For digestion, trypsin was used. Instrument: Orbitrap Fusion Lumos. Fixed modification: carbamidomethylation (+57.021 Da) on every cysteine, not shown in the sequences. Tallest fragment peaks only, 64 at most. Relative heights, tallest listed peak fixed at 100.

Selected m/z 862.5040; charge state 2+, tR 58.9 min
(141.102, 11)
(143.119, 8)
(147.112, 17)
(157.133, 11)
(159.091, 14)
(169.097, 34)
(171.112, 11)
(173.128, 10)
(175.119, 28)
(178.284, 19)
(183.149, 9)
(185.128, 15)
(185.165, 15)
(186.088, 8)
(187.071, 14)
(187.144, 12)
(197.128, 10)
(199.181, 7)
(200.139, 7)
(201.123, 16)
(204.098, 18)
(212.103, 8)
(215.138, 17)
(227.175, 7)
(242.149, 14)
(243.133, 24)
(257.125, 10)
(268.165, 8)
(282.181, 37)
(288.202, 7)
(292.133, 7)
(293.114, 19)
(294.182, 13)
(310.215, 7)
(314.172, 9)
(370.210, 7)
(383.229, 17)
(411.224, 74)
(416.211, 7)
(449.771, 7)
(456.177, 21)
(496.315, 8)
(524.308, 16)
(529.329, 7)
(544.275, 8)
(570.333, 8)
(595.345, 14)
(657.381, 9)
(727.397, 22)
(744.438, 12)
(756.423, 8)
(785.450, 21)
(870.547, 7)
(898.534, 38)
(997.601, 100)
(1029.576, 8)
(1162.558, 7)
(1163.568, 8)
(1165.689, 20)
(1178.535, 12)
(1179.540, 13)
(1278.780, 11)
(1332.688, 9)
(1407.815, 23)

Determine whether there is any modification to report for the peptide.
No modification to report.

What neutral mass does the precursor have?
From (m/z − 1.00728) × 2 we get 1722.993 Da.

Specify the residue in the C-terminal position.
N = asparagine.

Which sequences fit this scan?
KISSIQQIVPALELAN 99%

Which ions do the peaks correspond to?
y2 (204.098) | y7 (727.397) | b5 (529.329) | b7 (785.450) | b8 (898.534) | b8(2+) (449.771) | b9 (997.601) | b11 (1165.689) | b12 (1278.780) | b13 (1407.815) | y2-H2O (186.088) | y2-NH3 (187.071) | int. VPA (268.165) | int. PAL (282.181) | int. ALE (314.172) | int. IQQ (370.210) | int. PALE (411.224) | int. SSIQ (416.211) | int. PALEL (524.308) | int. PALELA (595.345)

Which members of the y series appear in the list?
y2 and y7.

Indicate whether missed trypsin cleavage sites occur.
Yes; the enzyme missed 1, after K1.